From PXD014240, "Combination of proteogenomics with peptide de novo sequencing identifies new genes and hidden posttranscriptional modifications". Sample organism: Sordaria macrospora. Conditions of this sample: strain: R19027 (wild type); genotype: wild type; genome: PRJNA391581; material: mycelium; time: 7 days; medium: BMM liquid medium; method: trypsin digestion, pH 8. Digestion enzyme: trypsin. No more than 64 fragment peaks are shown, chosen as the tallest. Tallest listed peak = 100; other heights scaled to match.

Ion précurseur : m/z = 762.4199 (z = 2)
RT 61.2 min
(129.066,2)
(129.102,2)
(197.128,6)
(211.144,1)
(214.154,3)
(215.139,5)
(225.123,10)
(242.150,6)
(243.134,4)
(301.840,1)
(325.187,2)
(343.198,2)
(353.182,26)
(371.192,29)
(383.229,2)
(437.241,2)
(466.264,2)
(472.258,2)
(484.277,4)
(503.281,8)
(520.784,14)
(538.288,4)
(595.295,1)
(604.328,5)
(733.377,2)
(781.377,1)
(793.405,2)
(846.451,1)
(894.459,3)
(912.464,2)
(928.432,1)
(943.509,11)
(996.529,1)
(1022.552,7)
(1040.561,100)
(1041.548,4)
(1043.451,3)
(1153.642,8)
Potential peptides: {"ELQLPPLETPSATK": "firm, 99%"}
Chemical formula: C68H114N16O23
Theoretical neutral mass: 1522.8243 Da
Backbone bonds with an ion: 8 of 13
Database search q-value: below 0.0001
Order not shown by the fragments: E1-L2, P10-K14
Fragment assignments: 503.281 is y5, 604.328 is y6, 733.377 is y7, 846.451 is y8, 943.509 is y9, 472.258 is y9^2+, 1040.561 is y10, 520.784 is y10^2+, 1153.642 is y11, 243.134 is b2, 371.192 is b3, 484.277 is b4, 129.102 is y1-18, 1022.552 is y10-18, 225.123 is b2-18, 353.182 is b3-18, 466.264 is b4-18, 215.139 is a2, 343.198 is a3, 211.144 is internal LP, 214.154 is internal LQ-28, 242.150 is internal LQ, 437.241 is internal PPLE, 538.288 is internal PPLET